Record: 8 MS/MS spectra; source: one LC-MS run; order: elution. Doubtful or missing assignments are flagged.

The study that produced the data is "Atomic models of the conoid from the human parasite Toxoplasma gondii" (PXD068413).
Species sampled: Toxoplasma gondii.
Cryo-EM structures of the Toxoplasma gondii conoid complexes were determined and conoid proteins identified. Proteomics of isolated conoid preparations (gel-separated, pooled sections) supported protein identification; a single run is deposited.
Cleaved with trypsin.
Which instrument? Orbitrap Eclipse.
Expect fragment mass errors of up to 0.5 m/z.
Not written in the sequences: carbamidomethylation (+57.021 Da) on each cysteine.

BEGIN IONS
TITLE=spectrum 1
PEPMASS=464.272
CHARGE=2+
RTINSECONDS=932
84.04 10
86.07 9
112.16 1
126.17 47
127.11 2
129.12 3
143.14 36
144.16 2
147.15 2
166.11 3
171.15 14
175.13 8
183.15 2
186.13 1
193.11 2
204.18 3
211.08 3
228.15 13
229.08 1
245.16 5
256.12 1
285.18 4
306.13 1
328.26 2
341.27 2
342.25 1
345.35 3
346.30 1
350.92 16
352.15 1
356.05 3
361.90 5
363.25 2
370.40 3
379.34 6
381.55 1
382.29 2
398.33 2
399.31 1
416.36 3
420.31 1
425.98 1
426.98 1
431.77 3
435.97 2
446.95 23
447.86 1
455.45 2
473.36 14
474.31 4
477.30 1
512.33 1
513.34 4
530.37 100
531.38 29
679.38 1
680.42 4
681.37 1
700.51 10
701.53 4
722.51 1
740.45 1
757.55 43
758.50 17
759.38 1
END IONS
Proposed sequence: no confident match

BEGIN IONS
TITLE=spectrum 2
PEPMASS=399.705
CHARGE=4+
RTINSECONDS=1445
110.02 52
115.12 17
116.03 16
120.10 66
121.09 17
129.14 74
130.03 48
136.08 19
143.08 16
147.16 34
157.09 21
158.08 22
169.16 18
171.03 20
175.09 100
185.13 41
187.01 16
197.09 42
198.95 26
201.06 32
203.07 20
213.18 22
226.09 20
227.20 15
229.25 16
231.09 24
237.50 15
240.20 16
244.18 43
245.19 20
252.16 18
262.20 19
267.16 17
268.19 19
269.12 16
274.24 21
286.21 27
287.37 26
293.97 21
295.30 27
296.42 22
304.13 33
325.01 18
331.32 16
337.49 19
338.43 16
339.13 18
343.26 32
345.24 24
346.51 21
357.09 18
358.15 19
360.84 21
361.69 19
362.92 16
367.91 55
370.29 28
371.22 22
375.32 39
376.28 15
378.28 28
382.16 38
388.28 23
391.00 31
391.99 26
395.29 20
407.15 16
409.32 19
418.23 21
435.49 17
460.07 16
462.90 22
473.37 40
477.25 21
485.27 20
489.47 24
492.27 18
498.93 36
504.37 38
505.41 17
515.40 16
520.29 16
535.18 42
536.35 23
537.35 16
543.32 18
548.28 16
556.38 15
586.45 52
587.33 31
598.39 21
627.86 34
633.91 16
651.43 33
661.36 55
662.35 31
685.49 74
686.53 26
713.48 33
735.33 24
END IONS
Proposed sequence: none found

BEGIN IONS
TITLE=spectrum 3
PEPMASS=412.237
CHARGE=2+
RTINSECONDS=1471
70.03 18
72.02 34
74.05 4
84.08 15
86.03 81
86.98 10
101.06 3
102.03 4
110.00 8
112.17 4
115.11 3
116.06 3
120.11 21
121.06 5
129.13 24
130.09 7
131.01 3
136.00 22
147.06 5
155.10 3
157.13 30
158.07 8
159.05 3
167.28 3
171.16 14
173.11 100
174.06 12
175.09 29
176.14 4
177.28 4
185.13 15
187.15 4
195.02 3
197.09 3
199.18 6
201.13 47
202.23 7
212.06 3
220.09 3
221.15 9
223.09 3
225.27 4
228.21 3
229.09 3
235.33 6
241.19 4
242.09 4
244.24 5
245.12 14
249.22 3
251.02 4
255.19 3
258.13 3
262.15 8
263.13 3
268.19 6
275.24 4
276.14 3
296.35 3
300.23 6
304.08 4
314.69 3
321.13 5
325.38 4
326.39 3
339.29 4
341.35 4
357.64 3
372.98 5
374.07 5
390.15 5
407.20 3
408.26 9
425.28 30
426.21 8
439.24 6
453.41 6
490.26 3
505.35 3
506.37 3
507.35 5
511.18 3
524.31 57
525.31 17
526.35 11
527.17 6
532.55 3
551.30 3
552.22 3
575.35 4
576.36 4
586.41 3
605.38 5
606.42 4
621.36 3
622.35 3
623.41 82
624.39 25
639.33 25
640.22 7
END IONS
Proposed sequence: SLVVYSR (0.80) or another sequence or form (0.20)
What each peak is: Imm-V (72.02), Imm-L/I (86.03), Imm-Y (136.00), y1-H2O (157.13), a2 (173.11), y1 (175.09), b2 (201.13), y2-NH3 (245.12), y2 (262.15), b3 (300.23), y3-H2O (407.20), y3-NH3 (408.26), y3 (425.28), y3 M+1 (426.21), y4 (524.31), y4 M+1 (525.31), y5-H2O (605.38), y5 (623.41), y5 M+1 (624.39)

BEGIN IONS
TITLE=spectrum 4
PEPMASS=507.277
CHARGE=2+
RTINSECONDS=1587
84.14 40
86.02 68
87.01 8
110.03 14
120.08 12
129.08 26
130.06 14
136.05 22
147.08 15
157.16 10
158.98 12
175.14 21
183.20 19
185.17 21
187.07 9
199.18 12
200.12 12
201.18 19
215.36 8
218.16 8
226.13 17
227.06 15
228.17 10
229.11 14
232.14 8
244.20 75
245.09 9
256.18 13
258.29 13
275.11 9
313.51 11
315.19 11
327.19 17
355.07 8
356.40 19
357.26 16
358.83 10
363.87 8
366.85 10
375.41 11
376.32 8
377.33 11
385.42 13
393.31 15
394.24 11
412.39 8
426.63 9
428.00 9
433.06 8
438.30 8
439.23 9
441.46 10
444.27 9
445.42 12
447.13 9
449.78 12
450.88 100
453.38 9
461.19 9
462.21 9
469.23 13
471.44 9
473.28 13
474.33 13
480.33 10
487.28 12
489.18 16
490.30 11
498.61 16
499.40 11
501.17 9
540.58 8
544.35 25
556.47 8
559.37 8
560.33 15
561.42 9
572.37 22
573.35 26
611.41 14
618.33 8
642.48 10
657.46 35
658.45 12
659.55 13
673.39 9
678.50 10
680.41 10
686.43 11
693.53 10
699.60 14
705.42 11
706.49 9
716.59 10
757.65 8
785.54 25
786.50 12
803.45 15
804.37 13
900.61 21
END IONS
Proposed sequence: LPSCQAIPK (0.99)
Matched intensity: 20% | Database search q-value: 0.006 | Species: Toxoplasma gondii
What each peak is: y1 (147.08), a2 (183.20), y2 (244.20), y3 (357.26), y8++ (450.88), y5 (556.47), b6 (657.46), b6 M+1 (658.45), y7 (803.45)

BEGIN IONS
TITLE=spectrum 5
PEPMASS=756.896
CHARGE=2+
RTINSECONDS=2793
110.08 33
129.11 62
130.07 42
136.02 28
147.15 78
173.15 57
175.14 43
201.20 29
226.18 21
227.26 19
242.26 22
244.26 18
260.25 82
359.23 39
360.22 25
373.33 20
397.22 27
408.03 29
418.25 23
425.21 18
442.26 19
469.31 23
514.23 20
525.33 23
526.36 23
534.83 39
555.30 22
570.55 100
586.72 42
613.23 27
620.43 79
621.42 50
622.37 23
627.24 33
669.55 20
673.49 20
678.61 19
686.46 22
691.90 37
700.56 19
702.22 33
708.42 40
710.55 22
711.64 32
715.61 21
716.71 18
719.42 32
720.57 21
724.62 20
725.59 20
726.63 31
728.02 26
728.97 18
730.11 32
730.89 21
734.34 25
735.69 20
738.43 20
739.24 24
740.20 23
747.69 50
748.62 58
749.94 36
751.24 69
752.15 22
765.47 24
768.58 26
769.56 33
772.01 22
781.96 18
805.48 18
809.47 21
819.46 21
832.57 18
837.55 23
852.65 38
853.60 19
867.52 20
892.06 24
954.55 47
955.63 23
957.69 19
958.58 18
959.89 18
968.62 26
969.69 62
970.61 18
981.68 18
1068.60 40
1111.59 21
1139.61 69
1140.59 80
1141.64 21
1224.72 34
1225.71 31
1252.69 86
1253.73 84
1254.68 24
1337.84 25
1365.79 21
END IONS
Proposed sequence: none found

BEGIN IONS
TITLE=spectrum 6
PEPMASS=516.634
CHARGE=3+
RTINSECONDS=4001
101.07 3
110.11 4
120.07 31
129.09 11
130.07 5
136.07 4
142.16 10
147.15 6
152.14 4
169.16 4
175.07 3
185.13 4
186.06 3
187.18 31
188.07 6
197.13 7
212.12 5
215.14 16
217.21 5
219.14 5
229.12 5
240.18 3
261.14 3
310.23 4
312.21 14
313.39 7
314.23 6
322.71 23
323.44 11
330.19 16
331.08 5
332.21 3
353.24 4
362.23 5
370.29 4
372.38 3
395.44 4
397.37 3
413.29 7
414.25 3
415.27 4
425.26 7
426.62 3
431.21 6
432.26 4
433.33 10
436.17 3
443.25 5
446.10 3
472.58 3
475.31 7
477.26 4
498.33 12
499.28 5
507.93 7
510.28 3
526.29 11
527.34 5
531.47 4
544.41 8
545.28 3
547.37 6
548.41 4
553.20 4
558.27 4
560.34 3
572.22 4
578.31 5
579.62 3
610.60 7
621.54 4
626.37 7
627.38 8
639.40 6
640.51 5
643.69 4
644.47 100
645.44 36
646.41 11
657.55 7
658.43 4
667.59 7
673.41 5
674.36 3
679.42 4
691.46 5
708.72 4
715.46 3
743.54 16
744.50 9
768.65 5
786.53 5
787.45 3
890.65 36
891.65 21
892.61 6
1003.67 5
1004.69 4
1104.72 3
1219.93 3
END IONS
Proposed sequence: not identified

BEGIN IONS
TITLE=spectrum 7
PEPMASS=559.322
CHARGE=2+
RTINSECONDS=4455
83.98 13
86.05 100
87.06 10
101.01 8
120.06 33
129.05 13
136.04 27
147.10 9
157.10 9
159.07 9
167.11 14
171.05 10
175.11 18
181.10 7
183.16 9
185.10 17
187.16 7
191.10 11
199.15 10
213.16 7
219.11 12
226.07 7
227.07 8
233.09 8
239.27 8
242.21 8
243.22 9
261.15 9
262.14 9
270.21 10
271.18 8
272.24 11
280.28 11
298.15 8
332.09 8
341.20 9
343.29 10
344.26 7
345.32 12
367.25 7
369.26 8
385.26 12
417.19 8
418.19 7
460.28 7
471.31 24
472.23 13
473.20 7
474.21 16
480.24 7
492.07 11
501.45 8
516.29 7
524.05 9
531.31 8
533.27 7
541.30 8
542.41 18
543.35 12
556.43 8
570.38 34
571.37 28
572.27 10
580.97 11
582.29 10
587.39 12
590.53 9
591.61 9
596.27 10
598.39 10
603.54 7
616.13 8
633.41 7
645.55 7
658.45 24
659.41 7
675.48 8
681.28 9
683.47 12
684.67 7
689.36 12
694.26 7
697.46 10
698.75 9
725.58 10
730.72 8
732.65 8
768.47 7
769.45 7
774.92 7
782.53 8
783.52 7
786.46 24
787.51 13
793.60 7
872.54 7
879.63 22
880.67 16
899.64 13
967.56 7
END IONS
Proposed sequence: AFIQALEGLR (0.99)
Matched intensity: 34% | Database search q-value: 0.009 | Species: Toxoplasma gondii
What each peak is: Imm-L/I (86.05), Imm-F (120.06), y1-H2O (157.10), y1 (175.11), a2 (191.10), b2 (219.11), y2-H2O (270.21), b3 (332.09), y3 (345.32), b4 (460.28), y4 (474.21), y9++ (524.05), b5 (531.31), y5-NH3 (570.38), y5 (587.39), y6 (658.45), y6 M+1 (659.41), y7-H2O (768.47), y7-NH3 (769.45), y7 (786.46), y7 M+1 (787.51), y8 (899.64)

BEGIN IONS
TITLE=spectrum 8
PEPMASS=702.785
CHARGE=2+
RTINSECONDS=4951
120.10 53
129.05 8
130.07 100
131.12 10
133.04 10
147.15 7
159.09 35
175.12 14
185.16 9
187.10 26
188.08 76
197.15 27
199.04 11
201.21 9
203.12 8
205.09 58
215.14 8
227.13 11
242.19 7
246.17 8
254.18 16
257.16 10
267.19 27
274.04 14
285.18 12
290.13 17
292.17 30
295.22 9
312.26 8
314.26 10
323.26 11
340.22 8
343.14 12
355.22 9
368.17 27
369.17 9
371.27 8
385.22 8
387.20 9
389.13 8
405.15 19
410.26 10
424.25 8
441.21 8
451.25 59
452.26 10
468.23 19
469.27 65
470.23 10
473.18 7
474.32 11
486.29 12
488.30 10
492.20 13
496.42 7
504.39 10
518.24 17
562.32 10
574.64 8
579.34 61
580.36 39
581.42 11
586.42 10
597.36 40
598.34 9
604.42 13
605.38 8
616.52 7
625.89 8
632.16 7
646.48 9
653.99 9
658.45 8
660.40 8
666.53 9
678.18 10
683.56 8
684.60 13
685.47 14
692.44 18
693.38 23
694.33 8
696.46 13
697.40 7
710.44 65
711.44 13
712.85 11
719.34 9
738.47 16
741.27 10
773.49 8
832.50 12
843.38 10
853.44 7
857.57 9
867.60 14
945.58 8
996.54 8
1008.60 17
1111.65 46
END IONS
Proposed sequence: unassigned